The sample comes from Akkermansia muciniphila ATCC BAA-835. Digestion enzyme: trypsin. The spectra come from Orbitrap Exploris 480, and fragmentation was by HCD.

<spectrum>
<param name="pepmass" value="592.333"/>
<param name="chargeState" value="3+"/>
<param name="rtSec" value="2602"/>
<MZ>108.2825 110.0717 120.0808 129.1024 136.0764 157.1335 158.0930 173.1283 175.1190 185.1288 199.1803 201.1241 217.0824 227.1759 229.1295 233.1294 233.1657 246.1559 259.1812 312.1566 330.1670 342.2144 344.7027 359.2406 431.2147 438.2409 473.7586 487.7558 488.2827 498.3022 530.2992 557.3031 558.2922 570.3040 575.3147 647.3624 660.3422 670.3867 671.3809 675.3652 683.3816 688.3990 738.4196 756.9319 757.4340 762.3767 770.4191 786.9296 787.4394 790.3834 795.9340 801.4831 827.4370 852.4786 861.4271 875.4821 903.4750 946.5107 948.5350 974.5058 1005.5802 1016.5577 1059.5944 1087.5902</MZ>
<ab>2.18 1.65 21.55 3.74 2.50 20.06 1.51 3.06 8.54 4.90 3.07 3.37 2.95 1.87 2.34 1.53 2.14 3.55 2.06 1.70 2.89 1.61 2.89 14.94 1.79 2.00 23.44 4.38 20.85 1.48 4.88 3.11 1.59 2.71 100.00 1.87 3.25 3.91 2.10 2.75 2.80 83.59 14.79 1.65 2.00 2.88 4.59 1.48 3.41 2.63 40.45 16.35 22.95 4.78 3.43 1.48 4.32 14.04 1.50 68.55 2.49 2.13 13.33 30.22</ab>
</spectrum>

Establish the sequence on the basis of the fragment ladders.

Precursor neutral mass is 1773.977 Da (m/z 592.333, charge state 3+).

Here is the y series, read from the C-terminus and starting from water plus a proton (19.018):
y1 175.1190: +156.1012 = R
y2 246.1559: +71.0369 = A
y3 359.2406: +113.0847 = L/I
y4 488.2827: +129.0421 = E
y5 575.3147: +87.0320 = S
y6 688.3990: +113.0843 = L/I
y7 801.4831: +113.0841 = L/I
y9 1005.5802: +204.0971 = maybe F + G; order not shown
Final y -> MH+: 769.40 = a stretch of undetermined residues

Beginning at a proton (1.007), read the b ions from the N-terminus:
b2 185.1288: +184.1215 = maybe A + L/I; order not shown
b ion 570.3040: +385.1752 = a stretch of undetermined residues
b ion 683.3816: +113.0776 = L/I
b ion 770.4191: +87.0375 = S
b ion 827.4370: +57.0179 = G
b ion 974.5058: +147.0688 = F
b ion 1087.5902: +113.0844 = L/I

The steps fix [184.1215][385.1752]LSGFLLSELAR, where a mass stands for residues that they leave open. Any L could be I.

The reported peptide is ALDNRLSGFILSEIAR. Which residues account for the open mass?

184.1215 = AL (calculated 184.121)
385.1752 = DNR (calculated 385.171)
Whole peptide: calculated 1773.974 Da, measured 1773.977.

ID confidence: 0.99
What each peak is:
imm(F)	120.08
a(2)	157.13
y(1)-NH3	158.09
internal LS-CO	173.13
y(1)	175.12
b(2)	185.13
internal IL-CO	199.18
internal LS	201.12
internal SE	217.08
internal IL	227.18
y(2)-NH3	229.13
y(2)	246.16
internal LSE-H2O	312.16
internal LSE	330.17
y(3)-NH3	342.21
y(6)++	344.70
y(3)	359.24
b(9)++	487.76
y(4)	488.28
y(5)-H2O	557.30
y(5)-NH3	558.29
b(5)	570.30
y(5)	575.31
y(6)-H2O	670.39
b(6)	683.38
y(6)	688.40
y(13)++	738.42
b(7)	770.42
y(14)-H2O++	786.93
y(14)++	795.93
y(7)	801.48
b(8)	827.44
y(15)++	852.48
a(9)	946.51
b(9)	974.51
y(9)	1005.58
a(10)	1059.59
b(10)	1087.59